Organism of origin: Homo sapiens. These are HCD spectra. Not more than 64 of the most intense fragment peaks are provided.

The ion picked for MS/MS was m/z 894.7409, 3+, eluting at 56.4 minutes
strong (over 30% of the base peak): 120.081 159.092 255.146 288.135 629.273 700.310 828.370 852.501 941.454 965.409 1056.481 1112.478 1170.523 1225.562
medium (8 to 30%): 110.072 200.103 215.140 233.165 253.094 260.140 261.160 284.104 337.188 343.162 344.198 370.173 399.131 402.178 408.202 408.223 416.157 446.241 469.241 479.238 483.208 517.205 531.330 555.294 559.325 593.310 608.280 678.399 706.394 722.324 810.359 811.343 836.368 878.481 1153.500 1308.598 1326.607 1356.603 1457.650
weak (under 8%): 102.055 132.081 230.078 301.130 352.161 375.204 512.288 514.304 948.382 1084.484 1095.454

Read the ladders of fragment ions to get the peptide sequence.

The neutral mass of the precursor (m/z 894.7409, 3+) is 2681.201 Da.

y series, C-terminal end first, starting from the mass of water plus a proton (19.018):
y2 255.146: +236.128 = tentatively H + V, order unknown
y3 370.173: +115.027 = D
y4 469.241: +99.068 = V
y5 629.273: +160.032 = C(+57.02)
y6 700.310: +71.037 = A
y7 828.370: +128.060 = Q
y8 941.454: +113.084 = L/I
y9 1056.481: +115.027 = D
y10 1170.523: +114.042 = N
y11 1356.603: +186.080 = W
y12 1457.650: +101.047 = T
From: last y ion; to: whole peptide (MH+); difference: 1224.56 = a gap of unknown composition

b ladder, starting at 1.007 for a proton, read from the N-terminus:
b2 200.103: +199.096 = tentatively A + Q, order unknown
b4 408.202: +208.099 = tentatively A + H, order unknown
b5 479.238: +71.036 = A
b6 608.280: +129.042 = E
b7 722.324: +114.044 = N
b8 836.368: +114.044 = N
b9 965.409: +129.041 = E
b10 1112.478: +147.069 = F
b11 1225.562: +113.084 = L/I
b12 1326.607: +101.045 = T

Sequence with mass gaps: [199.096][208.099]AENNEFLTWNDLQAC[+57.0215]VD[236.128]. L = Leu or Ile.

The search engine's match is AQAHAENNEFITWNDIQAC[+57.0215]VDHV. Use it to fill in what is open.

199.096 = AQ (calculated 199.096)
208.099 = AH (calculated 208.096)
236.128 = HV (calculated 236.127)
The peptide's calculated mass is 2681.193 Da.

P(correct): 99%
Peaks accounted for: [(159.092, "Imm-W"), (120.081, "Imm-F"), (965.409, "b9"), (1112.478, "b10"), (700.310, "y6"), (1170.523, "y10"), (828.370, "y7"), (629.273, "y5"), (1225.562, "b11"), (1056.481, "y9"), (288.135, "int TW"), (941.454, "y8"), (255.146, "y2"), (370.173, "y3"), (517.205, "int TWND"), (260.140, "int TW-CO"), (811.343, "y7-NH3"), (836.368, "b8"), (608.280, "b6"), (1457.650, "y12"), (469.241, "y4"), (1308.598, "b12-H2O"), (416.157, "int WND"), (1356.603, "y11"), (722.324, "b7"), (408.202, "b4"), (110.072, "Imm-H"), (810.359, "y7-H2O"), (479.238, "b5"), (233.165, "int FI-CO"), (261.160, "int FI"), (200.103, "b2"), (215.140, "int IT"), (1153.500, "y10-NH3"), (483.208, "b9++"), (253.094, "int DH"), (402.178, "int TWN"), (1326.607, "b12"), (343.162, "int NDI"), (102.055, "Imm-E"), (301.130, "int WN"), (1084.484, "a10"), (1095.454, "b10-NH3"), (230.078, "int ND"), (352.161, "y3-H2O"), (948.382, "b9-NH3")]